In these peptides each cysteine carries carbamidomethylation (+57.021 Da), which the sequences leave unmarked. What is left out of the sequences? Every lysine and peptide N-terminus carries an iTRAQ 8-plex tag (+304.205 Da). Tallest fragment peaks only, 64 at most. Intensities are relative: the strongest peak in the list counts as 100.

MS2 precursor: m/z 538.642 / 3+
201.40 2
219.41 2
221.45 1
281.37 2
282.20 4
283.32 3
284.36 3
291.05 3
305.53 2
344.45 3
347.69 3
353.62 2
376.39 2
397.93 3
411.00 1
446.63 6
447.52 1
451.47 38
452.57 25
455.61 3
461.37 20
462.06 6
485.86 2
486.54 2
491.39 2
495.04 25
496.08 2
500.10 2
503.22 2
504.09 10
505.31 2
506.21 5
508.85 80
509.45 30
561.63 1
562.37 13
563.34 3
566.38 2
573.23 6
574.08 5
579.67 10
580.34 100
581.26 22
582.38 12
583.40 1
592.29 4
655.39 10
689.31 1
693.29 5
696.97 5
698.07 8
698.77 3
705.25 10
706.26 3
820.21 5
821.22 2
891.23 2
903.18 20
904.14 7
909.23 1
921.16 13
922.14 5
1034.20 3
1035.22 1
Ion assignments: y1 (451.47), b6++ (461.37), b7-H2O++ (508.85), y7++ (562.37), y2 (580.34), y2 M+1 (581.26), b3 (592.29), y3 (693.29), b4 (705.25), b4 M+1 (706.26), b5 (820.21), b5 M+1 (821.22), b6 (921.16), b6 M+1 (922.14)
Best match: ADTIDTIEK
Match probability: 0.99
Modifications: only the fixed ones | Calculated mass: 1612.9133 Da | From protein: Ubiquitin carboxyl-terminal hydrolase 15 (Usp15, Q9R085) | Residues: 155-163 | Order not fixed by the main ion series: A1-D2

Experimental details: Organism: Rattus rattus. Sample details: material: INS-1E insulinoma cells; strain: INS-1E. The protease used was trypsin. Spectra were recorded on LTQ Orbitrap Velos using CID fragmentation. The fragment scans are low resolution (about ±0.5 m/z).